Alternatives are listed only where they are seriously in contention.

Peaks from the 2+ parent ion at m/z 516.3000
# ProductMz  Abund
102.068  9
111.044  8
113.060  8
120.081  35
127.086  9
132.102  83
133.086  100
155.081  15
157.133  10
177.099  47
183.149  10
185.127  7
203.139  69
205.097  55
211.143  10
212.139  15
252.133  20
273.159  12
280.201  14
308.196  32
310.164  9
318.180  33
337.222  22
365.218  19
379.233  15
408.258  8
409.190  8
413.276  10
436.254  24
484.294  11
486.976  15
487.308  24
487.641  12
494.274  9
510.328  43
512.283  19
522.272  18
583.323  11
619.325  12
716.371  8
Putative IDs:
1) GFLFGPPIAL (prob. 0.70)
2) GFIFGPPIAL (prob. 0.25)
Explained peaks under the best match:
mz,ion
120.081,imm F
127.086,int(GP-CO)
132.102,y_1
155.081,int(GP)
177.099,a_2
183.149,int(PI-CO)
185.127,y_2-H2O
203.139,y_2
205.097,b_2
211.143,int(PI)
252.133,int(GPP)
308.196,int(PPI)
318.180,b_3
365.218,int(GPPI)
379.233,int(PPIA)
413.276,y_4
494.274,a_5
510.328,y_5
522.272,b_5
619.325,b_6
716.371,b_7

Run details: Biological source: Arabidopsis thaliana. Experimental condition: material: anthers; time: flower stage 12-15; genotype: wild type; extract: anti-FLAG immunoprecipitation. Digestion protease: trypsin. For these measurements the instrument was LTQ and fragmentation was done by HCD.